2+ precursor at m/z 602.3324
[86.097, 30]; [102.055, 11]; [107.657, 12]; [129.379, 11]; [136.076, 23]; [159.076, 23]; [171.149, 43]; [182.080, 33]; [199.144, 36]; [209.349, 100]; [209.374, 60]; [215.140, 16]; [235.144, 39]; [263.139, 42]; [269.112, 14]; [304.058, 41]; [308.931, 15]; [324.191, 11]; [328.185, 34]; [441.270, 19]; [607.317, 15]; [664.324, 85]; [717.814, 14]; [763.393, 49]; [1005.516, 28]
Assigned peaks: 664.324 [y8], 763.393 [y9 +V], 1005.516 [y11 +EL], 199.144 [b2 +VV], 328.185 [b3 +E], 441.270 [b4 +L], 171.149 [a2], 159.076 [int(SA)], 86.097 [imm L/I], 102.055 [imm E]
Best candidate: VVELVGGGSASTK (fairly confident, 90%)
Calculated monoisotopic mass: 1202.6507 Da | Explained intensity: 44% | Backbone bonds with an ion: 4 of 12 | Protein's organism: Toxoplasma gondii | Order not fixed by the main ion series: G6-K13

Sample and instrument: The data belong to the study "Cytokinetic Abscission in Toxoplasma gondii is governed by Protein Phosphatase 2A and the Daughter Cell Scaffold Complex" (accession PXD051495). Material from Toxoplasma gondii was analysed. Cleavage enzyme: trypsin. Spectra from Q Exactive HF.